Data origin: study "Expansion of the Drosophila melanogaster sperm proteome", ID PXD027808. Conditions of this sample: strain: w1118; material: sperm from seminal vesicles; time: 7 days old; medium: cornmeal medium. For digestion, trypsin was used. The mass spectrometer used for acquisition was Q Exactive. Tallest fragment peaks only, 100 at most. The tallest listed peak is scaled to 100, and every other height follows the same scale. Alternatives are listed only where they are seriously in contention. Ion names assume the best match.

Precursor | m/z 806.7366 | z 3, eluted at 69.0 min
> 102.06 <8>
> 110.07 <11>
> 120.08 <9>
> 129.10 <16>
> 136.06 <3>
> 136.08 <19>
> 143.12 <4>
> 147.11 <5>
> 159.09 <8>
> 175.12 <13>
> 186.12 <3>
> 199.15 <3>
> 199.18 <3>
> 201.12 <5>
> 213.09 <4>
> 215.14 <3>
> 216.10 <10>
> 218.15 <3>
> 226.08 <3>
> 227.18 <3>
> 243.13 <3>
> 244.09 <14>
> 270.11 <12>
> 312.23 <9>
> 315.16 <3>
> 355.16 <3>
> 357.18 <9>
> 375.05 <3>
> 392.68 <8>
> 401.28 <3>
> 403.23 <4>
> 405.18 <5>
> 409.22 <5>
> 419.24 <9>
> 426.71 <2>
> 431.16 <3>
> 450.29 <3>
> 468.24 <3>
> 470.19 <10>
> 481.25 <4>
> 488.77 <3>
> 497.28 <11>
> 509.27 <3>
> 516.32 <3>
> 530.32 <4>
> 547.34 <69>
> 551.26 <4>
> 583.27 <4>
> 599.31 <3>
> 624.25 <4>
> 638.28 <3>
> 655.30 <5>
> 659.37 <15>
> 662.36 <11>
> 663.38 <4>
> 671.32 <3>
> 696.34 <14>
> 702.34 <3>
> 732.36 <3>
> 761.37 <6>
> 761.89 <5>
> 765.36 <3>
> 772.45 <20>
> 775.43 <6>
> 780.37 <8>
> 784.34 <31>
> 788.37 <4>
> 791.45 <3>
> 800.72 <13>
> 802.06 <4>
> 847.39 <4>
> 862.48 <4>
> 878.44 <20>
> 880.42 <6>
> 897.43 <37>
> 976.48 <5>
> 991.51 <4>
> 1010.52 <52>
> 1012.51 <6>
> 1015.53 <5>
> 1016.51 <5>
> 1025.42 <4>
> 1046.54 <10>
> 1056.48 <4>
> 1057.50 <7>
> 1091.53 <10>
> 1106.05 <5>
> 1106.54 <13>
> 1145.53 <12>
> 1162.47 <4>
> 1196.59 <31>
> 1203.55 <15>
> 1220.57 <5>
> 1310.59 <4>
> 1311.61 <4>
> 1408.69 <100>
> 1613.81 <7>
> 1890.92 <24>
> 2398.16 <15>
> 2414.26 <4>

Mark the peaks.
147.11: y1 +K, 450.29: y3 +FR, 547.34: y4 +P, 662.36: y5 +D, 775.43: y6 +L, 862.48: y7 +S, 488.77: y8^2+ +N, 1196.59: y10 +GY, 1311.61: y11 +D, 1408.69: y12 +P, 761.37: y13^2+ +I, 1145.53: y20^2+, 315.16: b3 +KDA, 655.30: b6 +PEN, 784.34: b7 +E, 392.68: b7^2+, 897.43: b8 +I, 1010.52: b9 +I, 129.10: y1-H2O, 696.34: y12-NH3^2+, 638.28: b6-NH3, 800.72: precursor-H2O^3+, 199.18: int. II-CO, 201.12: int. SL, 213.09: int. PD, 215.14: int. EI-CO, 216.10: int. EN-CO, 226.08: int. EN-H2O, 227.18: int. II, 243.13: int. EI, 244.09: int. EN, 270.11: int. PDG, 357.18: int. NEI, 470.19: int. PENE, 583.27: int. PENEI, 102.06: E immonium, 120.08: F immonium, 136.08: Y immonium

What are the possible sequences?
KDAPENEIIPDGYNSLDPFRK, probability 98%
Probably mixed in: VVLVFGQMNEPPGAR (2+), giving 175.12: y1, 199.15: b2, 312.23: b3, 497.28: y5, 1056.48: y10, 1203.55: y11